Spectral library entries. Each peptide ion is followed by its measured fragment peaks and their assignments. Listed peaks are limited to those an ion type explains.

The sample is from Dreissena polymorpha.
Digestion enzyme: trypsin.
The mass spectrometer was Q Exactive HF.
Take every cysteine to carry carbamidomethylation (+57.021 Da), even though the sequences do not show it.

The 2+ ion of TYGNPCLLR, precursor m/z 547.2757
86.097:49(immonium L/I) 87.056:2(immonium N) 136.076:45(immonium Y) 158.092:4(y1-NH3) 175.119:34(y1)
193.097:6(internal-YG-CO) 221.092:3(internal-YG) 237.123:100(a2) 258.091:2(internal-PC) 265.118:14(b2)
329.688:4(y5 2+) 371.173:3(internal-PCL) 401.287:3(y3) 658.370:50(y5) 772.413:4(y6)
829.435:65(y7)
Confidence: confident, 98%

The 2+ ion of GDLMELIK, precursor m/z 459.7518
84.081:16(immonium K-NH3) 86.097:100(immonium L/I) 88.040:3(immonium D) 104.054:4(immonium M) 129.102:16(y1-H2O)
130.086:13(y1-NH3) 145.061:9(a2) 147.113:24(y1) 173.055:10(b2) 199.180:3(internal-LI-CO)
215.139:3(internal-EL-CO) 217.135:16(internal-LM-CO) 227.175:3(internal-LI) 243.134:9(internal-EL) 245.133:4(internal-LM)
260.197:16(y2) 261.089:17(internal-ME) 286.138:4(b3) 373.279:11(y3) 374.174:29(internal-LME)
487.260:5(internal-LMEL) 502.323:22(y4) 633.360:29(y5) 746.449:9(y6)
Confidence: confident, 99%

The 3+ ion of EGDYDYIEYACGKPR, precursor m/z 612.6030
133.043:4(immonium C(cam)) 136.076:100(immonium Y) 169.061:9(b2-H2O) 175.119:12(y1) 215.139:7(internal-IE-CO)
243.133:9(internal-IE) 249.160:17(internal-YI-CO) 251.103:25(internal-DY-CO) 272.172:21(y2) 277.154:5(internal-YI)
279.097:24(internal-DY) 284.086:8(b3-H2O) 309.161:6(y5 2+) 344.682:5(y6 2+) 346.152:4(internal-CGK)
392.182:4(internal-DYI) 394.124:6(internal-DYD) 406.197:4(internal-YIE) 426.213:12(y7 2+) 447.150:4(b4-H2O)
457.287:15(y4) 481.728:9(y8-H2O 2+) 490.734:8(y8 2+) 547.280:7(y9 2+) 562.178:11(b5-H2O)
617.318:21(y5) 628.810:5(y10 2+) 686.314:5(y11 2+) 688.356:31(y6) 851.419:33(y7)
962.455:5(y8-H2O) 980.461:42(y8) 1093.537:8(y9)
Confidence: confident, 99%

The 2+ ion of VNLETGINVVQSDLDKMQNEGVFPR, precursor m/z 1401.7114
214.119:53(b2) 228.134:11(internal-NL) 272.173:50(y2) 327.202:25(b3) 384.227:8(internal-GINV)
419.237:37(y3) 575.330:52(y5) 596.302:23(b6-H2O) 597.296:9(b6-NH3) 614.311:31(b6)
704.370:23(y6) 710.372:12(b7-NH3) 727.399:24(b7) 818.414:30(y7) 824.415:7(b8-NH3)
841.443:26(b8) 922.493:11(b9-H2O) 931.950:9(y16 2+) 940.503:26(b9) 946.472:34(y8)
1022.534:8(b10-NH3) 1038.508:21(y18 2+) 1077.522:43(y9) 1123.570:8(y20 2+) 1174.094:21(y21 2+)
1205.606:100(y10) 1320.632:34(y11) 1393.196:20(prec-NH3 2+) 1433.732:47(y12) 1548.740:29(y13)
1618.751:9(y14-NH3) 1635.781:74(y14) 1745.833:9(y15-H2O) 1746.823:38(y15-NH3) 1763.837:69(y15)
1862.916:93(y16) 1961.962:31(y17) 2076.024:58(y18) 2246.133:9(y20)
Confidence: confident, 99%

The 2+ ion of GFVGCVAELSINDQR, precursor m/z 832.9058
120.081:71(immonium F) 175.119:100(y1) 205.096:27(b2) 303.176:67(y2) 732.358:58(y6)
845.444:28(y7) 974.486:23(y8) 1045.514:88(y9) 1144.600:23(y10) 1361.632:27(y12)
Confidence: confident, 99%